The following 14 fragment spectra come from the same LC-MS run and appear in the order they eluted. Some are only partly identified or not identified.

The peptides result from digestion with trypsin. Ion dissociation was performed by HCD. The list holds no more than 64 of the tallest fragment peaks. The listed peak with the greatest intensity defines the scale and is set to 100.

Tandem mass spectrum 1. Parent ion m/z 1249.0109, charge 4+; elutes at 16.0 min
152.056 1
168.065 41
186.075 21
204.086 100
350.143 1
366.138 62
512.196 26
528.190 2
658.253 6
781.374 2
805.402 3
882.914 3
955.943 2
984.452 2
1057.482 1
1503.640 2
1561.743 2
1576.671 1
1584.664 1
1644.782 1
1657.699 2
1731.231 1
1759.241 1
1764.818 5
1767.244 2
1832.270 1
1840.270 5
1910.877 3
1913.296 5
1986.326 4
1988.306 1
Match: no peptide assigned

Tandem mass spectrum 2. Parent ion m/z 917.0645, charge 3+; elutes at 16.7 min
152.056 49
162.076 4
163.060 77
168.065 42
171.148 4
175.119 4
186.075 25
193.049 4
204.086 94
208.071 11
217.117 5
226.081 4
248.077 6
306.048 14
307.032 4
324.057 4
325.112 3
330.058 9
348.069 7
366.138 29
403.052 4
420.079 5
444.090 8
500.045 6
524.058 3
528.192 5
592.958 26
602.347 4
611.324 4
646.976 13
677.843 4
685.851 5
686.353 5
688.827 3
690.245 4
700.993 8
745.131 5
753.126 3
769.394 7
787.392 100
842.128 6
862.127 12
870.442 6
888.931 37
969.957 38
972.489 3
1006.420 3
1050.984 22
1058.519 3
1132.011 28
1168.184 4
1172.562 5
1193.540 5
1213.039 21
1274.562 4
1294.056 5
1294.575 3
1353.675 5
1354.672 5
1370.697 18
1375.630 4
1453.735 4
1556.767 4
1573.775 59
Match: VVN(HexNAc2Hex6)STTGTGEHLR (0.90)
Precursor mass error: +0.4 ppm; Bonds covered: 6 of 12; Order not fixed by the main ion series: S4-T5, G7-T8, G9-L12
Ion assignments:
175.119 → y_1
611.324 → y_5
769.394 → y_7
870.442 → y_8
1058.519 → y_10
1172.562 → y_11
171.148 → a_2
168.065 → HexNAc-2H2O oxonium
186.075 → HexNAc-H2O oxonium
204.086 → HexNAc oxonium
366.138 → HexHexNAc oxonium
528.192 → Hex2HexNAc oxonium
592.958 → Y2+++
646.976 → Y3+++
685.851 → Y0++
700.993 → Y4+++
787.392 → Y1++
888.931 → Y2++
969.957 → Y3++
1050.984 → Y4++
1132.011 → Y5++
1370.697 → Y0
1573.775 → Y1
686.353 → Y0++ isotope

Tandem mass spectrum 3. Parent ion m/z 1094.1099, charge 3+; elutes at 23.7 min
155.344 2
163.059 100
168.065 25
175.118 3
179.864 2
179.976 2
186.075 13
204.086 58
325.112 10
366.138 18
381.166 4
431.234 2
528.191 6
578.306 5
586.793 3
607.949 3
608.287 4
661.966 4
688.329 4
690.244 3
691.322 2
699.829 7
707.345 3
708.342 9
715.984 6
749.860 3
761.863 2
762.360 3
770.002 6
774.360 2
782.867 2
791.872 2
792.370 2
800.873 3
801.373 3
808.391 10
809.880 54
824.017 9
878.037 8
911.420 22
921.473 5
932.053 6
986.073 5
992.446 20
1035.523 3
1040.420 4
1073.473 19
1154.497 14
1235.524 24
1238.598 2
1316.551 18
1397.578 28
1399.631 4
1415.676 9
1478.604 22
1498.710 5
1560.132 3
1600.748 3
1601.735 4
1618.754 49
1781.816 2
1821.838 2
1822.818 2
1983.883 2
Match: WGHN(HexNAc2Hex9)ITEFQQR (0.90)
Precursor mass error: -0.1 ppm; Bonds covered: 8 of 10; Order not fixed by the main ion series: W1-G2
Ion assignments:
175.118 → y_1
431.234 → y_3
578.306 → y_4
707.345 → y_5
808.391 → y_6
921.473 → y_7
1035.523 → y_8
586.793 → y_9++
381.166 → b_3
608.287 → b_5
691.322 → b_6-H2O
168.065 → HexNAc-2H2O oxonium
186.075 → HexNAc-H2O oxonium
204.086 → HexNAc oxonium
366.138 → HexHexNAc oxonium
528.191 → Hex2HexNAc oxonium
607.949 → Y2+++
661.966 → Y3+++
708.342 → Y0++
715.984 → Y4+++
770.002 → Y5+++
809.880 → Y1++
911.420 → Y2++
992.446 → Y3++
1073.473 → Y4++
1154.497 → Y5++
1415.676 → Y0
1618.754 → Y1
1821.838 → Y2
1983.883 → Y3

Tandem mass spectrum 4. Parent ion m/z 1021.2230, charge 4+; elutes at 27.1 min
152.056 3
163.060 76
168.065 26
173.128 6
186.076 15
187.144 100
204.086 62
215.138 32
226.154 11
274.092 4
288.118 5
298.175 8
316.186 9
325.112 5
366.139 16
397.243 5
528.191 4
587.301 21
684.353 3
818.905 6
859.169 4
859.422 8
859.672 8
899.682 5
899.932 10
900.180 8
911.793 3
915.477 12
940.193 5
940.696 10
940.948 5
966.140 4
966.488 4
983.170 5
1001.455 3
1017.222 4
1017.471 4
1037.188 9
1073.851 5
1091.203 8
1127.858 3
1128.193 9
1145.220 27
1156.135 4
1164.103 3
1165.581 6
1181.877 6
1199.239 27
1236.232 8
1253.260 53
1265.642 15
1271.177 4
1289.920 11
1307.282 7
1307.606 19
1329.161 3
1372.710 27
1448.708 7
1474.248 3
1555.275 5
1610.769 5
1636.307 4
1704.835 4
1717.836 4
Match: no confident match

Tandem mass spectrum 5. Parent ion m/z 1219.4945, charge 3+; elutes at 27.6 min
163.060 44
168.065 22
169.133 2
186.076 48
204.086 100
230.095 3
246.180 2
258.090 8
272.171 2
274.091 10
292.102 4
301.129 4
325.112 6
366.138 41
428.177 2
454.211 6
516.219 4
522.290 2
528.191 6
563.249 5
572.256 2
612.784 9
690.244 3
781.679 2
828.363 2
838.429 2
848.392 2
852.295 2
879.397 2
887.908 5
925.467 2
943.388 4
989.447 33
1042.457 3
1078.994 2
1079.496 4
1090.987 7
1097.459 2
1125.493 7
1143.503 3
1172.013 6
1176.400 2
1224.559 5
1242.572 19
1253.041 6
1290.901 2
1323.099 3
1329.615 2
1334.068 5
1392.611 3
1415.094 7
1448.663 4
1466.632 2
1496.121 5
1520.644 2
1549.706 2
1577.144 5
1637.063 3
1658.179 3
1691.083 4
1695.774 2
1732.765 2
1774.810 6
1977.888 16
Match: FSDGLESNSSTQFEVK with an N-glycan of about 1882 Da, composition not settled (0.90)
Ion assignments:
246.180 → y_2
522.290 → y_4
838.429 → y_7
925.467 → y_8
168.065 → HexNAc-2H2O oxonium
186.076 → HexNAc-H2O oxonium
204.086 → HexNAc oxonium
274.091 → NeuAc-H2O oxonium
292.102 → NeuAc oxonium
366.138 → HexHexNAc oxonium
528.191 → Hex2HexNAc oxonium
781.679 → Y3+++
887.908 → Y0++
989.447 → Y1++
1090.987 → Y2++
1172.013 → Y3++
1253.041 → Y4++
1334.068 → Y5++
1774.810 → Y0
1977.888 → Y1

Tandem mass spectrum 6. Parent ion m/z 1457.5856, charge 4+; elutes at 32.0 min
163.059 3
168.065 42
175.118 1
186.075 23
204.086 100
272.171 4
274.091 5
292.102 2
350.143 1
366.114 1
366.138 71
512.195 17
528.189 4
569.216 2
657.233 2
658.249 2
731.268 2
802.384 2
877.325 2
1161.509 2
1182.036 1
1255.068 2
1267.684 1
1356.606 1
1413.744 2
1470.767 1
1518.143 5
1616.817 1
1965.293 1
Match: not identified

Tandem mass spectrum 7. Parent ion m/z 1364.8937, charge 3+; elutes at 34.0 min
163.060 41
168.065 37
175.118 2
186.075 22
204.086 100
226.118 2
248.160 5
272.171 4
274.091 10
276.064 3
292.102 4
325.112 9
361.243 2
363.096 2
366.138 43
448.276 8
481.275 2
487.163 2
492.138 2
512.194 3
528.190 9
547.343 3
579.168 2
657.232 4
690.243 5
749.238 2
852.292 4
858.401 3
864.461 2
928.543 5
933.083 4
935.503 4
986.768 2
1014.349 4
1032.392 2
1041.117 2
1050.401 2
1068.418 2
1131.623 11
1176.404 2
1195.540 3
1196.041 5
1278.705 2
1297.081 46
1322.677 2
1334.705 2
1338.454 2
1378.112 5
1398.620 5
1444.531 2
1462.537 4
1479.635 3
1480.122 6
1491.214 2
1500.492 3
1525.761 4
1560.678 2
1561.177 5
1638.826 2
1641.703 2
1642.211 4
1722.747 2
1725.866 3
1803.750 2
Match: TDC(cam)DSSTTSLC(cam)SFPVANVSLTK with an N-glycan of about 1703 Da, composition not settled (0.90)
Ion assignments:
248.160 → y_2
361.243 → y_3
448.276 → y_4
547.343 → y_5
928.543 → y_9
1322.677 → y_12
492.138 → b_4
579.168 → b_5
1068.418 → b_10
1462.537 → b_13
749.238 → b_7-H2O
1050.401 → b_10-H2O
1444.531 → b_13-H2O
168.065 → HexNAc-2H2O oxonium
186.075 → HexNAc-H2O oxonium
204.086 → HexNAc oxonium
366.138 → HexHexNAc oxonium
528.190 → Hex2HexNAc oxonium
986.768 → Y3+++
1195.540 → Y0++
1297.081 → Y1++
1398.620 → Y2++
1479.635 → Y3++
1560.678 → Y4++
1641.703 → Y5++
276.064 → DC(cam) internal
363.096 → C(cam)DS internal
481.275 → PVANV internal
1196.041 → Y0++ isotope
1561.177 → Y4++ isotope
1642.211 → Y5++ isotope

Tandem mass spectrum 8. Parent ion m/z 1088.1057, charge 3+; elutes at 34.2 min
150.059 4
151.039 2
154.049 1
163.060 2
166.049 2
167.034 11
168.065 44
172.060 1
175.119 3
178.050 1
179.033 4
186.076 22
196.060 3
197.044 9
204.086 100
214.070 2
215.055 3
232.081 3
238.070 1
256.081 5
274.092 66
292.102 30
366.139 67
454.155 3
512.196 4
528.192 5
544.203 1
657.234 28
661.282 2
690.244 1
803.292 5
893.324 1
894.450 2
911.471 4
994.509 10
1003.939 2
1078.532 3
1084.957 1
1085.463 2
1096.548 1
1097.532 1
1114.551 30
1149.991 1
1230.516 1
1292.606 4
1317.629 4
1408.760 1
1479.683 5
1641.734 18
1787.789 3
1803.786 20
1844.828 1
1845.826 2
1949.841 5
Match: no peptide assigned

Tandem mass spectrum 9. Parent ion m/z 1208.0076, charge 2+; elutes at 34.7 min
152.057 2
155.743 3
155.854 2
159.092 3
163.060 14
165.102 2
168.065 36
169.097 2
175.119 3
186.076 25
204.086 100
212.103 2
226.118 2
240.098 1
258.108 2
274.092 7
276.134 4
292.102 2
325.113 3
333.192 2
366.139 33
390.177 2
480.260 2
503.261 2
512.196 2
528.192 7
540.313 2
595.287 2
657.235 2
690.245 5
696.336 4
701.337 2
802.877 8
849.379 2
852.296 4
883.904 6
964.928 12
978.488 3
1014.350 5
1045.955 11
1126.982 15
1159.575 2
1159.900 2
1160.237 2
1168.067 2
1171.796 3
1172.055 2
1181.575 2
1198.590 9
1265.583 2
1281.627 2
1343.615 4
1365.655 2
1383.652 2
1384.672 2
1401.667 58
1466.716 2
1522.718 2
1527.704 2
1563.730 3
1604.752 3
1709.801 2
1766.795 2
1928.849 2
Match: FQNITDFWK carrying about 1216 Da of N-glycan of unsettled composition (0.90)
Ion assignments:
333.192 → y_2
480.260 → y_3
595.287 → y_4
696.336 → y_5
276.134 → b_2
390.177 → b_3
503.261 → b_4
849.379 → b_7-NH3
168.065 → HexNAc-2H2O oxonium
186.076 → HexNAc-H2O oxonium
204.086 → HexNAc oxonium
366.139 → HexHexNAc oxonium
528.192 → Hex2HexNAc oxonium
802.877 → Y2++
883.904 → Y3++
964.928 → Y4++
1045.955 → Y5++
1198.590 → Y0
1401.667 → Y1
1604.752 → Y2
1766.795 → Y3
1928.849 → Y4
159.092 → W immonium

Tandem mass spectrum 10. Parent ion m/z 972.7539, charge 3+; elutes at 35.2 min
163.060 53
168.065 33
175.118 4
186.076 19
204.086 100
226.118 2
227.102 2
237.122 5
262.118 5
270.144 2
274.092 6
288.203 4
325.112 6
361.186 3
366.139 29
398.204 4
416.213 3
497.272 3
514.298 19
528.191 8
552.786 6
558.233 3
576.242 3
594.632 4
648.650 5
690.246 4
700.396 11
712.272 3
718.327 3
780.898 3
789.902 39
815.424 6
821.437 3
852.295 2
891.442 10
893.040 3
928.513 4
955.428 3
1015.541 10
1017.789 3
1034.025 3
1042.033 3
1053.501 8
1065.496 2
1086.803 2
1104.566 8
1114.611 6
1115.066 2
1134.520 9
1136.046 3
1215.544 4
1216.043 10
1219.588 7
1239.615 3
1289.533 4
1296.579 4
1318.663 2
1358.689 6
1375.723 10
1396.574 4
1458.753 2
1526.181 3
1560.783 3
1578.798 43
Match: FNVSLDSVPELR carrying about 1541 Da of N-glycan of unsettled composition (0.90)
Ion assignments:
175.118 → y_1
288.203 → y_2
514.298 → y_4
700.396 → y_6
815.424 → y_7
928.513 → y_8
1015.541 → y_9
1114.611 → y_10
262.118 → b_2
361.186 → b_3
497.272 → y_4-NH3
168.065 → HexNAc-2H2O oxonium
186.076 → HexNAc-H2O oxonium
204.086 → HexNAc oxonium
366.139 → HexHexNAc oxonium
528.191 → Hex2HexNAc oxonium
594.632 → Y2+++
648.650 → Y3+++
789.902 → Y1++
891.442 → Y2++
1053.501 → Y4++
1134.520 → Y5++
1375.723 → Y0
1578.798 → Y1
227.102 → PE internal

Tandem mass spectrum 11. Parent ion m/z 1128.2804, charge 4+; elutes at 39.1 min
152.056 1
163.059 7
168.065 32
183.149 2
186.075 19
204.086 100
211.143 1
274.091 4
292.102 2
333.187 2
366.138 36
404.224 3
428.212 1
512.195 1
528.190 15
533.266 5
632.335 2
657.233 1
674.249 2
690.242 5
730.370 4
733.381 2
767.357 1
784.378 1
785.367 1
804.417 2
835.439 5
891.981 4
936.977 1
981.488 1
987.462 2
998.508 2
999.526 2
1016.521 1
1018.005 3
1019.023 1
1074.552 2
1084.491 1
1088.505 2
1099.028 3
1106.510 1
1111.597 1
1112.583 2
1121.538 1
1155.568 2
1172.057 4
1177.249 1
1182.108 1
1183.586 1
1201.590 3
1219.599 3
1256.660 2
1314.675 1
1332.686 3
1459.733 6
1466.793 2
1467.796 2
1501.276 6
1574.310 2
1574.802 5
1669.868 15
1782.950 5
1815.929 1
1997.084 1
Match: EANLTSSVTILPLPLQNATVEAGTR carrying about 1915 Da of N-glycan of unsettled composition (0.90)
Ion assignments:
333.187 → y_3
404.224 → y_4
533.266 → y_5
632.335 → y_6
733.381 → y_7
804.417 → y_8
1256.660 → y_12
1466.793 → y_14
428.212 → b_4
1016.521 → b_10
784.378 → b_8-H2O
785.367 → b_8-NH3
998.508 → b_10-H2O
1111.597 → b_11-H2O
1112.583 → b_11-NH3
168.065 → HexNAc-2H2O oxonium
186.075 → HexNAc-H2O oxonium
204.086 → HexNAc oxonium
366.138 → HexHexNAc oxonium
512.195 → HexHexNAcFuc oxonium
528.190 → Hex2HexNAc oxonium
1501.276 → Y2++
1574.310 → Y2+Fuc++
183.149 → LP-CO internal
211.143 → LP internal
1467.796 → y_14 isotope
1574.802 → Y2+Fuc++ isotope

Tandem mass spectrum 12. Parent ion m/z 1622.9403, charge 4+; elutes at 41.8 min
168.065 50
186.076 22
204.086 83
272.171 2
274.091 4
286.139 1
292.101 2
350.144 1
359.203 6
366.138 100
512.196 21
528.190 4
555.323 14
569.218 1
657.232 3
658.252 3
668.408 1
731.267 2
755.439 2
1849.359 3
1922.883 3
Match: unknown

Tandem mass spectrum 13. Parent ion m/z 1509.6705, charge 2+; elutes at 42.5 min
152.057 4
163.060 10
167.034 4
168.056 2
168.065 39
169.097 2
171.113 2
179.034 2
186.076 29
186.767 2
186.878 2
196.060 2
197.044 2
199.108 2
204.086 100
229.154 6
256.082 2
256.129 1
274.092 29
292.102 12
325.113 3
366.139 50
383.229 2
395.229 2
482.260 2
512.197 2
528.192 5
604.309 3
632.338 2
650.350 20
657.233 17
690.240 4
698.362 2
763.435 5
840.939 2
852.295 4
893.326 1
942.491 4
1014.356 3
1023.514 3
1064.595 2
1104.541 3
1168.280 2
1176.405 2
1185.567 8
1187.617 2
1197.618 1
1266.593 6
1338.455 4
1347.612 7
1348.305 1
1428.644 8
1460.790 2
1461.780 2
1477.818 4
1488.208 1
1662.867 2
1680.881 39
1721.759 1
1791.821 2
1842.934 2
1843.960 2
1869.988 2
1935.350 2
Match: LNWTSLLPASFTK plus an N-glycan near 1541 Da; its composition is open (0.90)
Ion assignments:
395.229 → y_3
482.260 → y_4
650.350 → y_6
763.435 → y_7
1064.595 → y_10
632.338 → y_6-H2O
168.065 → HexNAc-2H2O oxonium
186.076 → HexNAc-H2O oxonium
204.086 → HexNAc oxonium
366.139 → HexHexNAc oxonium
528.192 → Hex2HexNAc oxonium
840.939 → Y1++
942.491 → Y2++
1023.514 → Y3++
1104.541 → Y4++
1185.567 → Y5++
1680.881 → Y1
169.097 → PA internal
256.129 → PAS internal

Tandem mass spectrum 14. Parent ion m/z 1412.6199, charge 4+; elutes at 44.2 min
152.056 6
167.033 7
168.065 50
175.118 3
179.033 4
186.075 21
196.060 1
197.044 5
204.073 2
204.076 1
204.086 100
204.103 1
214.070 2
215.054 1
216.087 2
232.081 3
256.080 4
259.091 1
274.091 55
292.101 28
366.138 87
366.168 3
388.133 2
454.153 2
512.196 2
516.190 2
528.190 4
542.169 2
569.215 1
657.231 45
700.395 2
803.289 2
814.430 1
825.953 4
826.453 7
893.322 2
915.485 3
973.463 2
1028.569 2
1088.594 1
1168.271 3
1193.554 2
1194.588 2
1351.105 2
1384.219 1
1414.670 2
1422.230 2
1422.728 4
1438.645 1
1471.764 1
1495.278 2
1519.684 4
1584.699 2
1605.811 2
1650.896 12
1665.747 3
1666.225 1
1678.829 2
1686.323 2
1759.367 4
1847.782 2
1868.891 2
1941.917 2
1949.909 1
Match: none found